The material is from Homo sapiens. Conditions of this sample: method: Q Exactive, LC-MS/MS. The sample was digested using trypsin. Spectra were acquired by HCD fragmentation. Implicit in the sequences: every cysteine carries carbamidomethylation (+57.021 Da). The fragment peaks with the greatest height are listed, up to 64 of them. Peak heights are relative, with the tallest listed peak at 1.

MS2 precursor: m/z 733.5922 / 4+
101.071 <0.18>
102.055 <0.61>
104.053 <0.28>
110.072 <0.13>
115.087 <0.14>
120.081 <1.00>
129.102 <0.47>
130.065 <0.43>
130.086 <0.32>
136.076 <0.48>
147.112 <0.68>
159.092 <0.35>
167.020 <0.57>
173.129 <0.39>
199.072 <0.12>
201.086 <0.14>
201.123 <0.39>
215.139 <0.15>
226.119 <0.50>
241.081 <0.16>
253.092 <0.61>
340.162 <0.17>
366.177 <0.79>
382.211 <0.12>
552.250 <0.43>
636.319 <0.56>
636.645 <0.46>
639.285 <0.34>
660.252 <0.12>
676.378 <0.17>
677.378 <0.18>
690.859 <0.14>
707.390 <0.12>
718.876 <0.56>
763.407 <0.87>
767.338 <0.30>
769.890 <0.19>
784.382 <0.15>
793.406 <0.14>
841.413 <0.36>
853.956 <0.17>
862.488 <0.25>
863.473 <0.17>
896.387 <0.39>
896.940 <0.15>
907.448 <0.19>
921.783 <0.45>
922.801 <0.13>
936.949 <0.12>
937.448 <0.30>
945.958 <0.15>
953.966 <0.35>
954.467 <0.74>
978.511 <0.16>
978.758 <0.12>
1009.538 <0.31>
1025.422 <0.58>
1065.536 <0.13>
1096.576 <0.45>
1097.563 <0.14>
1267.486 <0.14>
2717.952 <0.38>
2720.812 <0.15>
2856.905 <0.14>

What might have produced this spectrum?
DHIWSQEEPQNMGPWSFVSPRFEK
Est. probability: 99%

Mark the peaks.
101.071  immonium Q
102.055  immonium E
104.053  immonium M
110.072  immonium H
120.081  immonium F
129.102  y_1-H2O+
130.086  y_1-NH3+
147.112  y_1+
159.092  immonium W
226.119  int PQ
253.092  b_2+
340.162  int PQN
366.177  b_3+
382.211  y_6++
552.250  b_4+
636.319  y_16+++
639.285  b_5+
676.378  y_5+
718.876  y_12++
763.407  y_6+
767.338  b_6+
784.382  y_13++
841.413  y_14++
862.488  y_7+
896.387  b_7+
896.940  y_15-NH3++
953.966  y_16++
954.467  y_16++ 13C
1009.538  y_8+
1025.422  b_8+
1096.576  y_9+

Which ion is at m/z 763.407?
At m/z 763.407 the ion is y_6+, which denotes the last 6 residues (SPRFEK), charge 1+.

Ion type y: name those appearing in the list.
y1, y5, y6, y7, y8, y9, y12, y13, y14 and y16.

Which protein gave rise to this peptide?
2-oxoadipate dehydrogenase complex component E1 (DHTKD1, Q96HY7), residues 858 to 881.